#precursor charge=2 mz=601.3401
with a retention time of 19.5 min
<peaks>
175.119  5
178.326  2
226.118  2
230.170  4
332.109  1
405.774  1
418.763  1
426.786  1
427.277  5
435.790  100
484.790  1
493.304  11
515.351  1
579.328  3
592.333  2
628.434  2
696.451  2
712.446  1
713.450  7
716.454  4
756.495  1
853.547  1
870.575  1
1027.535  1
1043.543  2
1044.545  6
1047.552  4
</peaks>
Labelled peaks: 175.119 y1 +R; 870.575 y5; 435.790 y5 2+; 493.304 y6 2+ +D; 332.109 b3 +TDD; 515.351 y2-NH3; 628.434 y3-NH3; 756.495 y4-NH3; 853.547 y5-NH3; 427.277 y5-NH3 2+; 484.790 y6-NH3 2+; 592.333 parent-H2O 2+; 226.118 PQ internal; 230.170 tag ion
Leading candidate: TDDPQLK[TMT6plex]R, 55%

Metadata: Taxonomy: Homo sapiens. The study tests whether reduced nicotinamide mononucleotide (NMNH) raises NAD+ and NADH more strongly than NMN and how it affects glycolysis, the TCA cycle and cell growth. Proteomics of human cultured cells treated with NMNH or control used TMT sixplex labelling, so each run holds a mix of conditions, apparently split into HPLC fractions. Sample conditions: material: cultured cells. The digesting enzyme was trypsin. Note that the data were acquired on Orbitrap Fusion Lumos with HCD fragmentation.